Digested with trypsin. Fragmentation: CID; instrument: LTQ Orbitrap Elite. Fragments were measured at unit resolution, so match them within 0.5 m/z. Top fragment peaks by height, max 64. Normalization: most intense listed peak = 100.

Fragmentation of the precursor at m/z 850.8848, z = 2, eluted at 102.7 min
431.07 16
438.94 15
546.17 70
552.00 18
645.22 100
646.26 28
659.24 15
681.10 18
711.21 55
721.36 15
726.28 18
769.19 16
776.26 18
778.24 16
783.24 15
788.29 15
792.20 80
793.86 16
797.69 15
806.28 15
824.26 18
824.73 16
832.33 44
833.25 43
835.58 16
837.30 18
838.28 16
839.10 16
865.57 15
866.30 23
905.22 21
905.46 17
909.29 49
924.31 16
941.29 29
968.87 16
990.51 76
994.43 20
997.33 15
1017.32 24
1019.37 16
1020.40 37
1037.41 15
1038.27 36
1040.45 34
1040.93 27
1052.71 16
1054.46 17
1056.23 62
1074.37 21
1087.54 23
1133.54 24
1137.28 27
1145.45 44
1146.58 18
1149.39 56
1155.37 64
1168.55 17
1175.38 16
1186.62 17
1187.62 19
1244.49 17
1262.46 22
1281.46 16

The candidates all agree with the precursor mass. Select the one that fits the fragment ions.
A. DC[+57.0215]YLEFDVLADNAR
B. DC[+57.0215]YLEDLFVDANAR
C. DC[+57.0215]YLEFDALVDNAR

B
Matched b and y ions by option: 10 for A, 15 for B and 7 for C.

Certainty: very strong
Peak identities: {"y4": 431.07, "b3": 438.94, "y5": 546.17, "b4": 552.00, "y6": 645.22, "y6 isotope": 646.26, "b5": 681.10, "y7": 792.20, "y8": 905.22, "b7": 909.29, "y9": 1020.40, "b8-H2O": 1038.27, "b8": 1056.23, "b9-H2O": 1137.28, "y10": 1149.39, "b9": 1155.37, "y11-H2O": 1244.49, "y11": 1262.46}